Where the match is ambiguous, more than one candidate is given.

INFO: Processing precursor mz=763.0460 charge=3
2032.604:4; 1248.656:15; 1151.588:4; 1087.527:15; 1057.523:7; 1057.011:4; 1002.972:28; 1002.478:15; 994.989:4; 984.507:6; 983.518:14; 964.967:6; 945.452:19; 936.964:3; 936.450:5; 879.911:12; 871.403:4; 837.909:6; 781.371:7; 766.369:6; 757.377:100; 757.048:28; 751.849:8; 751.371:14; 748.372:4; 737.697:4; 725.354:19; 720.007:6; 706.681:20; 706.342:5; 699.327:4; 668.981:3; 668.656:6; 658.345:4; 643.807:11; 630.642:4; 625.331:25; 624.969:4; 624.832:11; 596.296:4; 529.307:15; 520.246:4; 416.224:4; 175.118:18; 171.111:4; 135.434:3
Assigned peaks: y1 at 175.118, y4 at 416.224, y5 at 529.307, y6 at 658.345, y12++ at 643.807, y14++ at 781.371, y15++ at 837.909, y17++ at 945.452, y18++ at 1002.478, y18+++ at 668.656, y19+++ at 706.342, y20++ at 1087.527, y20+++ at 725.354, b2 at 171.111, y13-NH3++ at 699.327, y17-H2O++ at 936.450, b6-NH3 at 596.296, b9-H2O at 983.518, b9-NH3 at 984.507, b12-H2O at 1248.656, prec-H2O+++ at 757.048, prec-NH3+++ at 757.377, y18++ M+1 at 1002.972
Leading candidate: LGLNSQLFQPPAPEVELGPSR plus a calcium ion in place of two protons (+37.947 Da), site not determined (high, 90%)
Organism: Mus musculus
Precursor neutral mass: 2286.116 Da

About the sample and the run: This sample is of Mus musculus origin. Sample details: strain: HEK293T (expression host); material: purified recombinant ADAMTSL2-Myc-6xHis protein. Peptides were produced with trypsin as the protease. The fragmentation method was HCD, and the measurements were made on Q Exactive.